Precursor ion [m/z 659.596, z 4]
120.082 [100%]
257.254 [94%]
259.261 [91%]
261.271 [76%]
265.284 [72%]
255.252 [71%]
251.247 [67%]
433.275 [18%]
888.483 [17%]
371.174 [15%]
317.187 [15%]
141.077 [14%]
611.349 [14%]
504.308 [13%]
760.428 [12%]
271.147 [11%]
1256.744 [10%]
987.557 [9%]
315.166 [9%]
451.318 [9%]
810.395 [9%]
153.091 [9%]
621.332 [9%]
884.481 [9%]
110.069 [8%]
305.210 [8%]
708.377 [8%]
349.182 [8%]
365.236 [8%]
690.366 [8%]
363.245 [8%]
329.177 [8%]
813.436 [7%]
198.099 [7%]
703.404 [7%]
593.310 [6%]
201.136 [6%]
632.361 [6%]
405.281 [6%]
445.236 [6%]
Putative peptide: [TMTpro]-QAQAGQVFENFVQATTC[Carbamidomethyl]K[TMTpro]
Posterior probability: 99%
Chemical formula: C103[13C]14H185N27[15N]4O35S
Monoisotopic mass: 2634.3721 Da
Explained intensity: 27%
Bonds covered: 11 of 17
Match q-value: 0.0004
Order not shown by the fragments: F8-Q13
Fragment ions: 120.082 is F immonium, 405.281 is a1, 433.275 is b1, 451.318 is y1, 504.308 is b2, 611.349 is y2, 621.332 is y8-NH3++, 632.361 is b3, 703.404 is b4, 760.428 is b5, 813.436 is y4, 884.481 is y5, 888.483 is b6, 987.557 is b7

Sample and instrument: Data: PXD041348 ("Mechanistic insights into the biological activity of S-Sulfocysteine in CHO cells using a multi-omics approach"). Organism of origin: Cricetulus griseus. The study examines how S-sulfocysteine, a cysteine derivative used in feeds, is taken up and metabolized by antibody-producing CHO-K1 GS cells during a fed-batch process. Cells fed cysteine or S-sulfocysteine were sampled over culture days for metabolomics and TMT-based proteomics. These runs are high-pH fractions of one TMT-multiplexed day-10 proteome sample. Recorded for this sample: run type: fraction series; strain: CHO-K1 GS; material: cells; extract: tryptic peptides, high pH reversed-phase fraction; fraction: fraction 4. Proteins were digested with trypsin. MS/MS acquired on timsTOF Pro.